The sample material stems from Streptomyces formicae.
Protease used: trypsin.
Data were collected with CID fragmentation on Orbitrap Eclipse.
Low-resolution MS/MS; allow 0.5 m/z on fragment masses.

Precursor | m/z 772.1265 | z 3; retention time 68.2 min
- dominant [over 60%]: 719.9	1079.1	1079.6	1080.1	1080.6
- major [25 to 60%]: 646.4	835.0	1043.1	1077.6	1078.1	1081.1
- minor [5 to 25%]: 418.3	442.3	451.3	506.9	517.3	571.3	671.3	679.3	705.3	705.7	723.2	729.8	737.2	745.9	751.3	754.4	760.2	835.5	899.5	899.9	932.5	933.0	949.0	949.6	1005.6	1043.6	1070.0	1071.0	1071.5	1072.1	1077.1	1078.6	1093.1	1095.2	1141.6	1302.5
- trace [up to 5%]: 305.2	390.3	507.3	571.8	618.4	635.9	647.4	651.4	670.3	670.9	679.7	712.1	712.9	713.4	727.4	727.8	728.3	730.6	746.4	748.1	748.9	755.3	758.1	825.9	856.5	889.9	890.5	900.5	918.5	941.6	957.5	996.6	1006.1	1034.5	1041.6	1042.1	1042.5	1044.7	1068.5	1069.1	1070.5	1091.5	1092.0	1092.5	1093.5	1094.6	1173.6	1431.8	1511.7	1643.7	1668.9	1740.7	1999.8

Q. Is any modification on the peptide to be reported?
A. Yes (a TMTpro tag on the N-terminus, a TMTpro tag on K11 and a TMTpro tag on K12).

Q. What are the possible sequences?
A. [TMTpro]-LVEPLTSEEEK[TMTpro]K[TMTpro]
Reliability: confident
Alternative assignments: n/a

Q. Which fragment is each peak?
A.
a1 390.3
b1 418.3
y1 451.3
y3²⁺ 506.9
b2 517.3
y4²⁺ 571.3
a3 618.4
y5²⁺ 635.9
b3 646.4
b3 iso1 647.4
y6²⁺ 679.3
y7²⁺ 729.8
y9²⁺ 835.0
b5 856.5
y10²⁺ 899.5
b11²⁺ 932.5
y11²⁺ 949.0
b6 957.5
y4 1141.6
b8 1173.6
b10 1431.8
y9 1668.9

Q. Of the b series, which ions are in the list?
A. b1, b2, b3, b5, b6, b8, b10 and b11.

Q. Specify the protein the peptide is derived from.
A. Chaperone protein ClpB (clpB, A0A291QCB4), residues 731 to 742.

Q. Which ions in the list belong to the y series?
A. y1, y3, y4, y5, y6, y7, y9, y10 and y11.